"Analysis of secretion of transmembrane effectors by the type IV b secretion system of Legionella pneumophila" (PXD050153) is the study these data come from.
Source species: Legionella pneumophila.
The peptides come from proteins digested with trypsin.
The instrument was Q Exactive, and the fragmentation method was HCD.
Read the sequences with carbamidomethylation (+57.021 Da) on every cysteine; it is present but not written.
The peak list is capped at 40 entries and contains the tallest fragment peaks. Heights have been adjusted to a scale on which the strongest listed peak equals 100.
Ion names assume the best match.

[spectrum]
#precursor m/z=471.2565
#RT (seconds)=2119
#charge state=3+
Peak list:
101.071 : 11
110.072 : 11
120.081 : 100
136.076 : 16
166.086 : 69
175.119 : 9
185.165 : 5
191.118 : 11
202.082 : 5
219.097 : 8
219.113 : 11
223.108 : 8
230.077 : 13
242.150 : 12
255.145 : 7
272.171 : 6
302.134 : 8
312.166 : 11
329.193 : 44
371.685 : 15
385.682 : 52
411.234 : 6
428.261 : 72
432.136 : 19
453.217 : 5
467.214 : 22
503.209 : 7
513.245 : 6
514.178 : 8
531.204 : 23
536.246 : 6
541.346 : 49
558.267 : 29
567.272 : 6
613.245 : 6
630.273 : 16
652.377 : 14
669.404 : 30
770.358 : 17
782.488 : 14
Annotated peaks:
y1 +R	175.12
y2 +P	272.17
y3 +G	329.19
y4 +V	428.26
y5 +I	541.35
y6 +Q	669.40
y7 +L	782.49
b2 +ND	230.08
b4 +SD	432.14
b5 +V	531.20
b6 +V	630.27
y2-NH3	255.15
y3-NH3	312.17
y4-NH3	411.23
y6-NH3	652.38
b5-NH3	514.18
b6-NH3	613.25
a2	202.08
a5	503.21
int. LQ	242.15
int. SDV	302.13
Imm-Q	101.07
Match: NDSDVVLQIVGPR (confidence 99%)
Modifications: none; Molecular formula: C60H102N18O21; Calculated mass: 1410.7467 Da; Mass error: +0.7 ppm; Intensity explained: 49%; Observed mass: 1410.748 Da; Termini: one end was not made by the enzyme